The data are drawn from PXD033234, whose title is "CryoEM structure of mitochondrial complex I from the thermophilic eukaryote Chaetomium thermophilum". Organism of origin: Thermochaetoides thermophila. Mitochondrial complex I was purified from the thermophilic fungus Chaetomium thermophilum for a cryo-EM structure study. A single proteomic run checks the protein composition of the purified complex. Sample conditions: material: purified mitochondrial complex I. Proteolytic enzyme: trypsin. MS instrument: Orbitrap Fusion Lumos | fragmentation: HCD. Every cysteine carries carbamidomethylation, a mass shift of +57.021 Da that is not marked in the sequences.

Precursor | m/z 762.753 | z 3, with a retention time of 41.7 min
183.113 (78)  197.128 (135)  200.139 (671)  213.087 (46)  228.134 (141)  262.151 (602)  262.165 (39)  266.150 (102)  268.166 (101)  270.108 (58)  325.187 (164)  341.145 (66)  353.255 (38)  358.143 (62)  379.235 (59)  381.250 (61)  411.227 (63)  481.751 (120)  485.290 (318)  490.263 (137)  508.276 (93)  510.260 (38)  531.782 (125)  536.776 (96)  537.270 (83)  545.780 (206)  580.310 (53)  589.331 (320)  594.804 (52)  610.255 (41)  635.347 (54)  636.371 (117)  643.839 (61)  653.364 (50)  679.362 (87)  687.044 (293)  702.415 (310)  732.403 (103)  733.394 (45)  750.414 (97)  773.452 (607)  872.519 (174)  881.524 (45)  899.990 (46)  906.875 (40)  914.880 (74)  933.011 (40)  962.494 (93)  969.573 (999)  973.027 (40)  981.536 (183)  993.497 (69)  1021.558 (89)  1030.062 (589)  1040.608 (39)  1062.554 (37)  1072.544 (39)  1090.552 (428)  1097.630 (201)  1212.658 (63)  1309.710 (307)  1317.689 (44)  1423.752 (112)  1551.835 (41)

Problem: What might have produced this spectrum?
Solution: NLPPALEKNPDGAPVALVIDSR (very high)

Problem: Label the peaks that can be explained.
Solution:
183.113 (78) [unknown]  197.128 (135) [PV internal]  200.139 (671) [a2]  213.087 (46) [PD internal]  228.134 (141) [b2]  262.151 (602) [y2]  262.165 (39) [unknown]  266.150 (102) [PPA internal]  268.166 (101) [APV internal]  270.108 (58) [PDG internal]  325.187 (164) [b3]  341.145 (66) [PDGA internal]  353.255 (38) [unknown]  358.143 (62) [unknown]  379.235 (59) [LPPA internal]  381.250 (61) [PVAL internal]  411.227 (63) [PALE internal]  481.751 (120) [unknown]  485.290 (318) [y9++]  490.263 (137) [y4]  508.276 (93) [PPALE internal]  510.260 (38) [unknown]  531.782 (125) [unknown]  536.776 (96) [unknown]  537.270 (83) [PDGAPV internal]  545.780 (206) [unknown]  580.310 (53) [unknown]  589.331 (320) [y5]  594.804 (52) [unknown]  610.255 (41) [unknown]  635.347 (54) [unknown]  636.371 (117) [PPALEK internal]  643.839 (61) [unknown]  653.364 (50) [PALEKN internal]  679.362 (87) [unknown]  687.044 (293) [y20+++]  702.415 (310) [y6]  732.403 (103) [unknown]  733.394 (45) [unknown]  750.414 (97) [unknown]  773.452 (607) [y7]  872.519 (174) [y8]  881.524 (45) [unknown]  899.990 (46) [unknown]  906.875 (40) [unknown]  914.880 (74) [unknown]  933.011 (40) [y18++]  962.494 (93) [unknown]  969.573 (999) [y9]  973.027 (40) [y19-NH3++]  981.536 (183) [y19++]  993.497 (69) [unknown]  1021.558 (89) [y20-NH3++]  1030.062 (589) [y20++]  1040.608 (39) [y10]  1062.554 (37) [unknown]  1072.544 (39) [unknown]  1090.552 (428) [unknown]  1097.630 (201) [y11]  1212.658 (63) [y12]  1309.710 (307) [y13]  1317.689 (44) [b13]  1423.752 (112) [y14]  1551.835 (41) [y15]